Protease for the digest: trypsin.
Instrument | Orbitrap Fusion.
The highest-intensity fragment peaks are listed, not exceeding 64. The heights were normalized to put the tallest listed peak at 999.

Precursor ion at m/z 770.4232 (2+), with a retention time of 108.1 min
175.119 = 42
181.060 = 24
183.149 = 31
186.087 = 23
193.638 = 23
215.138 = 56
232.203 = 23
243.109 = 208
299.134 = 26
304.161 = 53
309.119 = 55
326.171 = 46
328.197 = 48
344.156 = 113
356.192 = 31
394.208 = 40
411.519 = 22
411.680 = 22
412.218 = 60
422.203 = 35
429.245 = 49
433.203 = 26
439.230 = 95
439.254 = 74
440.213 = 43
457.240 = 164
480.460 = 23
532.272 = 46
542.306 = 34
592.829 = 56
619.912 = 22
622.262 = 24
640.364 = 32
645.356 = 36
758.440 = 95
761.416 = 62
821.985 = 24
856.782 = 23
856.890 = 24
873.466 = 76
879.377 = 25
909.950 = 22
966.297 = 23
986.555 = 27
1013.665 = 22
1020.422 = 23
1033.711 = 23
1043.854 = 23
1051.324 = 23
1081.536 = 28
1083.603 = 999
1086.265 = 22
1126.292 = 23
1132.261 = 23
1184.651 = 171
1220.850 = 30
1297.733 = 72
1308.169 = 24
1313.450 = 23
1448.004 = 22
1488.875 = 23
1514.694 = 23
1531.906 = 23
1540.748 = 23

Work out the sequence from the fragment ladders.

The precursor ion at m/z 770.4232 carries charge 2+, so its neutral mass is 1538.832 Da.

y ions read from the C-terminal end; the starting point is water plus a proton (19.018):
y1 175.119: +156.101 = R
y2 304.161: +129.042 = E
y3 433.203: +129.042 = E
y4 532.272: +99.069 = V
y5 645.356: +113.084 = L/I
y6 758.440: +113.084 = L/I
y7 873.466: +115.026 = D
y8 986.555: +113.089 = L/I
y9 1083.603: +97.048 = P
y10 1184.651: +101.048 = T
y11 1297.733: +113.082 = L/I
Step from the last y ion to MH+: 242.11 = a gap, perhaps N + Q

Here is the b series, read from the N-terminus and starting from a proton (1.007):
b ion 243.109: +242.102 = a gap, perhaps N + Q
b ion 356.192: +113.083 = L/I
b ion 457.240: +101.048 = T

So far the sequence reads [gap 242.102]LTPLDLLVEER, with masses in place of the unread parts. I and L are not distinguished.

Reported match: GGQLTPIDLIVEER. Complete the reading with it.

GGQ weighs 242.102, for the gap of 242.102.
Peptide mass: 1538.830 Da (calculated).

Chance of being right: 99%
Matched peaks: 175.119 y1 +R | 304.161 y2 +E | 433.203 y3 +E | 532.272 y4 +V | 645.356 y5 +I | 758.440 y6 +L | 873.466 y7 +D | 986.555 y8 +I | 1083.603 y9 +P | 542.306 y9(2+) | 1184.651 y10 +T | 592.829 y10(2+) | 1297.733 y11 +L | 243.109 b3 +GGQ | 356.192 b4 +L | 457.240 b5 +T | 640.364 y11-H2O(2+) | 439.230 b5-H2O | 440.213 b5-NH3 | 328.197 a4 | 429.245 a5 | 761.416 precursor-H2O(2+) | 186.087 int. GQ | 215.138 int. LT | 326.171 int. PID | 439.254 int. PIDL